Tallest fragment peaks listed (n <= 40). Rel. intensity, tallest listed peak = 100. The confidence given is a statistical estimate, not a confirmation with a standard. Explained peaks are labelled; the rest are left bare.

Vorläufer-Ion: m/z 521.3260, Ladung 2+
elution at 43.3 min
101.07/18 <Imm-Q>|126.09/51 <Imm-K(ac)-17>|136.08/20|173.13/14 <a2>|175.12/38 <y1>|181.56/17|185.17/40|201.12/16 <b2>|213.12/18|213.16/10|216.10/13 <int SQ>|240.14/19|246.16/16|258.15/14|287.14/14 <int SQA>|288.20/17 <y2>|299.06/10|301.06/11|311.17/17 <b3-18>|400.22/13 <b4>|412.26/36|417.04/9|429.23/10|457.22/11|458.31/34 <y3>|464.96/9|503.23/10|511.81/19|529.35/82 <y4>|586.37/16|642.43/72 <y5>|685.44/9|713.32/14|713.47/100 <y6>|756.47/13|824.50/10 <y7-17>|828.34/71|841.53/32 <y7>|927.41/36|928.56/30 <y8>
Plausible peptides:
1. LSQALAK[Acetyl]LR - secure
Modifications: acetylation on K7; Molecular formula: C46H84N14O13; Monoisotopic mass: 1040.6342 Da; Mass error: +3.1 ppm; Intensity explained: 56%; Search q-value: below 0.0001; Observed mass: 1040.637 Da; Residues whose order the peaks leave open: none

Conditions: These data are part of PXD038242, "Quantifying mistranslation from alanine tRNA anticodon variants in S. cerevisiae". Sample species: Saccharomyces cerevisiae. Experimental condition: material: cells; medium: medium lacking leucine and uracil. Digestion enzyme: trypsin. How were the spectra acquired? On Orbitrap Eclipse, using HCD.